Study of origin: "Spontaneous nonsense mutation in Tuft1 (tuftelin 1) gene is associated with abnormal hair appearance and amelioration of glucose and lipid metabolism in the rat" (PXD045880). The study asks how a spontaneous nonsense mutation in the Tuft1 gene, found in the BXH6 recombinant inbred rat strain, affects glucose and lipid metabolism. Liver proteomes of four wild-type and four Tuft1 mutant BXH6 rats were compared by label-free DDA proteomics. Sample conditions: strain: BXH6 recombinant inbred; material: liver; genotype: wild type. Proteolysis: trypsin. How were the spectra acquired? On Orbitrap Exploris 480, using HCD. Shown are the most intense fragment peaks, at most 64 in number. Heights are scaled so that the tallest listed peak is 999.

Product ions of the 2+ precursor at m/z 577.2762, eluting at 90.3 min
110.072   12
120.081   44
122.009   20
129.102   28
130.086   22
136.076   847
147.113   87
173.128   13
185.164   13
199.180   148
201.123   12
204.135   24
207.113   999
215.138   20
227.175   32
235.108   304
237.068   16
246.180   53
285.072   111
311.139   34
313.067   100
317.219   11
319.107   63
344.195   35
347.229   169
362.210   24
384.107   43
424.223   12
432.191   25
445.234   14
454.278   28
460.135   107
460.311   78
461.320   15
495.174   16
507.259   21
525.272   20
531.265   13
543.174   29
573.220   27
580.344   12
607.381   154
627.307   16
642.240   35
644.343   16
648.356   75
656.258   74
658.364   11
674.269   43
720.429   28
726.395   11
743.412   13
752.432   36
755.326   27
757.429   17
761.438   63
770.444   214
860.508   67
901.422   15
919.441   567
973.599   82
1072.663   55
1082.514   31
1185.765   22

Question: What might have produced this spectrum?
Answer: AYC[+45.9877]YFITVK (99%)

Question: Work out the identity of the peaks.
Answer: 120.081 imm. F | 129.102 y(1)-18 | 130.086 y(1)-17 | 136.076 imm. Y | 147.113 y(1) | 173.128 TV-28 internal | 201.123 TV internal | 207.113 a(2) | 215.138 IT internal | 235.108 b(2) | 246.180 y(2) | 285.072 YC[+45.9877]-28 internal | 311.139 YF internal | 313.067 YC[+45.9877] internal | 344.195 FIT-18 internal | 347.229 y(3) | 362.210 FIT internal | 384.107 b(3) | 424.223 YFI internal | 460.135 C[+45.9877]YF internal | 460.311 y(4) | 525.272 YFIT internal | 573.220 C[+45.9877]YFI internal | 607.381 y(5) | 752.432 y(6)-18 | 770.444 y(6) | 901.422 y(7)-18 | 919.441 y(7) | 1082.514 y(8)

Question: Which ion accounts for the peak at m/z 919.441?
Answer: The ion observed at m/z 919.441 is y(7). It represents the last 7 residues (CYFITVK), charge 1+.

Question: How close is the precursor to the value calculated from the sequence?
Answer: We calculate m/z 577.2747, so the error is +2.7 ppm.

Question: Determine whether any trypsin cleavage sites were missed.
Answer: Zero missed sites.